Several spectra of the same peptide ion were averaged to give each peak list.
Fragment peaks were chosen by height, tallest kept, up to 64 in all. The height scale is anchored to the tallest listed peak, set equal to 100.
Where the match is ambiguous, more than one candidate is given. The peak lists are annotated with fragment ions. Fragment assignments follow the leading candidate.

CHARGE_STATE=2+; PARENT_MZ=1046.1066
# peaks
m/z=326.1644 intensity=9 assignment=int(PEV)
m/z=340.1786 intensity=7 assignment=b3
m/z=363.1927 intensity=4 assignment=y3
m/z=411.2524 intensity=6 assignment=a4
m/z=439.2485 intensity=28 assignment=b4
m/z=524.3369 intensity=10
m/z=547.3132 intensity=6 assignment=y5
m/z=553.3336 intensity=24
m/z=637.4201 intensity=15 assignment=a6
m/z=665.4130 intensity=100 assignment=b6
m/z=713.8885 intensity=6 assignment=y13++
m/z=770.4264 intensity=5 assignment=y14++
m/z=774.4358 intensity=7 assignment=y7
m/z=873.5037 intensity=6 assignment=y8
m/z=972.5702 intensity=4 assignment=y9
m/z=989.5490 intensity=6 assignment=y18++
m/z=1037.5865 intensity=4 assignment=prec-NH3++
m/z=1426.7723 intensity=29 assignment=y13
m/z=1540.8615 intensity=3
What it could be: {"IPEVIIPEDLVVNIALSTR": "99%"}
Mods: none | Elemental formula: C95H163N23O29 | Calculated mass: 2090.1987 Da | Intensity explained: 87% | Order not shown by the fragments: P2-E3, P7-L10, N13-I14, A15-L16, S17-R19

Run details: Organism of origin: Zea mays. Peptide fragmentation: CID.